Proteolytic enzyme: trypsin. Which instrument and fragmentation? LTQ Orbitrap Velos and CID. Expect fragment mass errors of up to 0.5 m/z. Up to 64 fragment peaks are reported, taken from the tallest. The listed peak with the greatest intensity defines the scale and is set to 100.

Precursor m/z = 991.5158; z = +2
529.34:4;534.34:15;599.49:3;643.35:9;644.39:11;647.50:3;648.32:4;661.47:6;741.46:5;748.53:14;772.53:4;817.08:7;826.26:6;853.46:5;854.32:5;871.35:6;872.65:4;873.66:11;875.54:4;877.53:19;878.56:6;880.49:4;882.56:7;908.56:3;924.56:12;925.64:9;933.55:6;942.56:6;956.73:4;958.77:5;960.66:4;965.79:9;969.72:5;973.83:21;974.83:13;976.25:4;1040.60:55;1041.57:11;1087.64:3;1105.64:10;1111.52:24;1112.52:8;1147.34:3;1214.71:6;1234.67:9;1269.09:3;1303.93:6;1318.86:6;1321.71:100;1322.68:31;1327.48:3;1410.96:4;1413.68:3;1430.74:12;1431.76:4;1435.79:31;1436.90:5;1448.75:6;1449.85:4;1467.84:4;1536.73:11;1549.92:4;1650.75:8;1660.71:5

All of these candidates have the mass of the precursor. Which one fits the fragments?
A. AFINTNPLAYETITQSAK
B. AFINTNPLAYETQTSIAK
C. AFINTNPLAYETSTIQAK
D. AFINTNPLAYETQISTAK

A: AFINTNPLAYETITQSAK.

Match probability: 0.99
Interpreted peaks: 529.34 = b5-H2O+ | 534.34 = y5+ | 643.35 = b6-H2O+ | 644.39 = b6-NH3+ | 647.50 = y6+ | 741.46 = b7-NH3+ | 748.53 = y7+ | 853.46 = b8-H2O+ | 873.66 = y16-H2O++ | 877.53 = y8+ | 878.56 = y8+ M+1 | 882.56 = y16++ | 924.56 = b9-H2O+ | 925.64 = b9-H2O+ M+1 | 942.56 = b9+ | 1040.60 = y9+ | 1041.57 = y9+ M+1 | 1087.64 = b10-H2O+ | 1105.64 = b10+ | 1111.52 = y10+ | 1112.52 = y10+ M+1 | 1234.67 = b11+ | 1321.71 = y12+ | 1322.68 = y12+ M+1 | 1430.74 = b13-H2O+ | 1435.79 = y13+ | 1436.90 = y13+ M+1 | 1448.75 = b13+ | 1449.85 = b13+ M+1 | 1536.73 = y14+ | 1549.92 = b14+